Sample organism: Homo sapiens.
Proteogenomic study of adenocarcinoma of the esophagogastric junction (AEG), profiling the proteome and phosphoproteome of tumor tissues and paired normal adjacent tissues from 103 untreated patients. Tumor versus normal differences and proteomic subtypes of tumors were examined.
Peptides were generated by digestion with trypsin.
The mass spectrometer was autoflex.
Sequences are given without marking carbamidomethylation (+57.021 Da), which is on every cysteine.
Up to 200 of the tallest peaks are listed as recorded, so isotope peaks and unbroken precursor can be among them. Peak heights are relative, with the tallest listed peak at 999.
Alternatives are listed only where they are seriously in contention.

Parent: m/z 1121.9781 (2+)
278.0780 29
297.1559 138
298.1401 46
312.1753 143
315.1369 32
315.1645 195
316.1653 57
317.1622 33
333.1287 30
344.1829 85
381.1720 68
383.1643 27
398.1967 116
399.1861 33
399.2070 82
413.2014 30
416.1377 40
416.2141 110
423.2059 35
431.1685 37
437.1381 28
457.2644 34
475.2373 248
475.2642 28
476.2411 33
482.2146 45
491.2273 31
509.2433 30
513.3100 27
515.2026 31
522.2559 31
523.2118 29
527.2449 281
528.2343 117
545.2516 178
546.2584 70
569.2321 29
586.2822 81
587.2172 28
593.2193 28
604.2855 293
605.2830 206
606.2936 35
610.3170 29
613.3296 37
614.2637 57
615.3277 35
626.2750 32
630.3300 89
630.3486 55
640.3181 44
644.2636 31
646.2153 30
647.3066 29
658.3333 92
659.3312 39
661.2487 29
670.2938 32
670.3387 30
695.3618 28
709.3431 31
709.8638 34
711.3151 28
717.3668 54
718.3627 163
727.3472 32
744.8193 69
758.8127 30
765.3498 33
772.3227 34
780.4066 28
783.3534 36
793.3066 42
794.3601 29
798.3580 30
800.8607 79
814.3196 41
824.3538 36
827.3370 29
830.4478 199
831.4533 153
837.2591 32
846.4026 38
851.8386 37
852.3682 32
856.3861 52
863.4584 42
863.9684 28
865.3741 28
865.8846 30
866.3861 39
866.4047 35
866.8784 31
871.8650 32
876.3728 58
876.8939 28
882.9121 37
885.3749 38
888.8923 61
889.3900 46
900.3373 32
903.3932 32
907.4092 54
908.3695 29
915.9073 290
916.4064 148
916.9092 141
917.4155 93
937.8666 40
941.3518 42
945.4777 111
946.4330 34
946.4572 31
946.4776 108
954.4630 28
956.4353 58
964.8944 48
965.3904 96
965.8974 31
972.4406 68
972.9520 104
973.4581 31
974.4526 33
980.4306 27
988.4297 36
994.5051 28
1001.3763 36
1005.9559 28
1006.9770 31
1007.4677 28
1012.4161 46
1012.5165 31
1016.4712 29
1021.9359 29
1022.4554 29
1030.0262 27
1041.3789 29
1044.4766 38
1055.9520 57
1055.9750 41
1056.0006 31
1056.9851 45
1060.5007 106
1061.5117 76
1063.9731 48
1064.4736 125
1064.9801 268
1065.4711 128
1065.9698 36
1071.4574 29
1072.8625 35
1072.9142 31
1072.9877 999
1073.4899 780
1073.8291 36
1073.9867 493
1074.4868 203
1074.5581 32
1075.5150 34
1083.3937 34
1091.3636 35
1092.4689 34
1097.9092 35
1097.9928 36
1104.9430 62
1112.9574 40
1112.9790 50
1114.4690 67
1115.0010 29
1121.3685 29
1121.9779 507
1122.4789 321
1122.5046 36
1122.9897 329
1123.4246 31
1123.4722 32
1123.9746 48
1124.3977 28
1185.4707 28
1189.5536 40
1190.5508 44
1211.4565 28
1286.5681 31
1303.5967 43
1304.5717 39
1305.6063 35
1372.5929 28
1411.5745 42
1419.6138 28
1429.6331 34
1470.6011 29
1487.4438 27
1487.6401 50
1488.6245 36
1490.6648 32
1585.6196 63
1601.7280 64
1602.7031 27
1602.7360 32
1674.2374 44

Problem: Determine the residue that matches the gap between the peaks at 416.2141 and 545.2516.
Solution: Subtraction gives 129.0375, which matches the residue mass of glutamate (E) (129.0426).

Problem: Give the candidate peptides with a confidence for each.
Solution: NSITEIS(ph)DNEDDLLEYHR
Est. probability: 0.99

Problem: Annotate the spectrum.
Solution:
m/z 1072.9877: precursor-H3PO4++
m/z 1073.4899: precursor-H3PO4++ M+1
m/z 1121.9779: precursor++
m/z 1073.9867: precursor-H3PO4++ M+2
m/z 1122.9897: precursor++ M+2
m/z 1122.4789: precursor++ M+1
m/z 604.2855: y4
m/z 915.9073: y15-H3PO4++
m/z 527.2449: b5-H2O
m/z 475.2373: y3
m/z 1074.4868: precursor-H3PO4++ M+3
m/z 830.4478: y6
m/z 315.1645: b3
m/z 545.2516: b5
m/z 831.4533: y6 M+1
m/z 916.4064: y15-H3PO4++ M+1
m/z 312.1753: y2
m/z 916.9092: y15-H3PO4++ M+2
m/z 297.1559: b3-H2O
m/z 528.2343: b5-NH3
m/z 398.1967: b4-H2O
m/z 945.4777: y7
m/z 416.2141: b4
m/z 946.4776: y7 M+1
m/z 1060.5007: y8
m/z 965.3904: y15++ M+1
m/z 917.4155: y15-H3PO4++ M+3
m/z 658.3333: b6
m/z 344.1829: internal ITE
m/z 586.2822: y4-H2O
m/z 800.8607: y13-H3PO4++
m/z 1061.5117: y8 M+1
m/z 546.2584: b5 M+1
m/z 972.4406: y16-H3PO4++
m/z 1585.6196: y12
m/z 956.4353: b9-H3PO4
m/z 1055.9520: y17-H2O++
m/z 316.1653: b3 M+1
m/z 717.3668: y5
m/z 1112.9790: precursor-H2O++
m/z 1487.6401: y12-H3PO4
m/z 964.8944: y15++
m/z 1012.4161: y16-H2O++
m/z 298.1401: b3-NH3
m/z 1190.5508: y9 M+1
m/z 640.3181: b6-H2O
m/z 1303.5967: y10
m/z 793.3066: y12++
m/z 1189.5536: y9
m/z 659.3312: b6 M+1
m/z 457.2644: internal ITEI
m/z 476.2411: y3 M+1
m/z 399.1861: b4-NH3
m/z 727.3472: b7-H3PO4
m/z 1286.5681: y10-NH3
m/z 965.8974: y15++ M+2
m/z 865.3741: y14-H3PO4++